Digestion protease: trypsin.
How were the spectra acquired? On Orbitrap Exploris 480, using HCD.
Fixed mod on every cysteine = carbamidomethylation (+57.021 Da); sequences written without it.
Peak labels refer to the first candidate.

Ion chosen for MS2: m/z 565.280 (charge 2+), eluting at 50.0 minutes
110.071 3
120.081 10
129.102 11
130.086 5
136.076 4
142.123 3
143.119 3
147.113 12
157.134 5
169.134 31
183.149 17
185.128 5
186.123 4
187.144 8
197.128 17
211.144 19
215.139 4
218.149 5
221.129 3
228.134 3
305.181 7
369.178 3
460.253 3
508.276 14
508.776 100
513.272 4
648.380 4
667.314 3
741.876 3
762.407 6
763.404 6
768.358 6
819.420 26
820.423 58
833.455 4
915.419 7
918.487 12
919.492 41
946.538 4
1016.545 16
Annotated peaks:
147.113  y1 +K
667.314  y5
768.358  y6 +T
915.419  y7 +F
215.139  b2 +LT
129.102  y1-H2O
130.086  y1-NH3
197.128  b2-H2O
187.144  a2
120.081  Imm-F
136.076  Imm-Y
Proposed sequence: LTFTNYNEK
Confidence: 90%
Other candidates: -
Modified residues: none | Calculated monoisotopic mass: 1128.5451 Da | Matched intensity: 17% | Bonds covered: 4 of 8 | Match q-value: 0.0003 | Order not shown by the fragments: L1-T2, N5-E8